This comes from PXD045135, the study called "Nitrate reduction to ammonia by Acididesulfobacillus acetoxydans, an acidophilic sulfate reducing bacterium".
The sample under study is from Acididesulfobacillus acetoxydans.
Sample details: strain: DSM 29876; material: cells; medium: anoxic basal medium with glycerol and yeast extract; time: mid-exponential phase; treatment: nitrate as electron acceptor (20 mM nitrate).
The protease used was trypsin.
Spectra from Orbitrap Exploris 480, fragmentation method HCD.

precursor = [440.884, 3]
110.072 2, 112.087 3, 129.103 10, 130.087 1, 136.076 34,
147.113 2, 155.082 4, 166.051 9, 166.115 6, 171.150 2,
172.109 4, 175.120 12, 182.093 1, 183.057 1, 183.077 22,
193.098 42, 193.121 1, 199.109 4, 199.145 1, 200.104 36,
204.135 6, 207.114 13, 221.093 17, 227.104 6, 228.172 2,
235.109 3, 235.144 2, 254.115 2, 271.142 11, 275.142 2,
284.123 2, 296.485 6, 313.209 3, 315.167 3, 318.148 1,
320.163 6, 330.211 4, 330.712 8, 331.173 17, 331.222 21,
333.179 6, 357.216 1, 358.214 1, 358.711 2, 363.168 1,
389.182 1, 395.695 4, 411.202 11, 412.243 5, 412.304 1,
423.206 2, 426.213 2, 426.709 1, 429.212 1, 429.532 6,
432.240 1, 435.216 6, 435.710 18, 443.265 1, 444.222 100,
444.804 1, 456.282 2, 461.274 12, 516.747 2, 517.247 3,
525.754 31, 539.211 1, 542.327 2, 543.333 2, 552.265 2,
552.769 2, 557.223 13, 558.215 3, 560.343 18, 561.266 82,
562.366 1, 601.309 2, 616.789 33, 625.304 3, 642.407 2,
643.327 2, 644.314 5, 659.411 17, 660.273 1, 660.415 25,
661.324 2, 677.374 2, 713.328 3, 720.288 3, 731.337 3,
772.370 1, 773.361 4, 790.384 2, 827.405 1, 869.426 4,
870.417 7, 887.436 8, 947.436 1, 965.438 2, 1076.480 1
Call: AQAYPEGSADRR
Confidence: near certain, 99%
Theoretical neutral mass: 1319.6218 Da | Protein match: GDP-mannose 4,6-dehydratase (gmd, A0A8S0WKS7) | Protein positions: 367-378 | Taxon: Acididesulfobacillus acetoxydans | Precursor neutral mass: 1319.630 Da | Order not fixed by the main ion series: G7-D10
Peaks accounted for:
imm. R-NH3	112.09
imm. Y	136.08
y2²⁺	166.12
a2	172.11
y1	175.12
b2-H2O	182.09
b2-NH3	183.08
internal PE-CO	199.11
b2	200.10
internal AY-CO	207.11
internal PE	227.10
internal AY	235.11
b3-NH3	254.12
b3	271.14
internal PEG	284.12
y2-H2O	313.21
y6²⁺	331.17
y2	331.22
internal QAY	363.17
y7²⁺	395.70
y8-H2O²⁺	435.22
y8-NH3²⁺	435.71
y8²⁺	444.22
y9-H2O²⁺	516.75
y9²⁺	525.75
y10-H2O²⁺	552.27
y10-H2O²⁺+i	552.77
internal PEGSAD	557.22
y11-NH3²⁺	616.79
y11²⁺	625.30
y6-H2O	643.33
y6-NH3	644.31
y7-H2O	772.37
y7-NH3	773.36
y7	790.38
y8-H2O	869.43
y8-NH3	870.42
y8	887.44
Likely co-fragmented peptide: GYVVKEGK (2+), giving y1 147.11, y2 204.14, b2 221.09, b3 320.16, y3 333.18, y4 461.27, y5 560.34, y6 659.41